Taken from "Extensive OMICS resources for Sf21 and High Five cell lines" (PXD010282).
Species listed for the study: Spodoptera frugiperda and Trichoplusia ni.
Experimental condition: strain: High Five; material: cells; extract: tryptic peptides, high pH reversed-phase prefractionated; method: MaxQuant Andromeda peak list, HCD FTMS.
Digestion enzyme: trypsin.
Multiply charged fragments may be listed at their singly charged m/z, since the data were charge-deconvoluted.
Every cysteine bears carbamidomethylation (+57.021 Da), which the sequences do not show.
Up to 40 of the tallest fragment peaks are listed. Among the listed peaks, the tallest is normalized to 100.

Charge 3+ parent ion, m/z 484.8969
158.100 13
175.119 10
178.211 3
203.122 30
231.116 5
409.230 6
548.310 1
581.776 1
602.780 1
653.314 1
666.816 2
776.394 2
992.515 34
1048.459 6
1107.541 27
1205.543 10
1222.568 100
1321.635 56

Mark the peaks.
175.119 y1+ | 409.230 y3+ | 992.515 y8+ | 1107.541 y9+ | 1222.568 y10+ | 1321.635 y11+ | 231.116 b2+ | 548.310 y4-NH3+ | 776.394 y6-NH3+ | 1205.543 y10-NH3+ | 602.780 y10-H2O++ | 203.122 a2+

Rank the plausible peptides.
- MVDDAQNNRPHR | 0.99

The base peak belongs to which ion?
m/z 1222.568 is y10+: the last 10 residues (DDAQNNRPHR), charge 1+.

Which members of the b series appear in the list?
b2.

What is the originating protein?
Heterogeneous nuclear ribonucleoprotein A1, A2/B1 homolog (LOC118269926, A0A2H1VBA5, Spodoptera frugiperda), residues 72 to 83 (not unique: other genes encoding it, 1).

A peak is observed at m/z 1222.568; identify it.
You are looking at y10+ at m/z 1222.568, which corresponds to the last 10 residues (DDAQNNRPHR), charge 1+.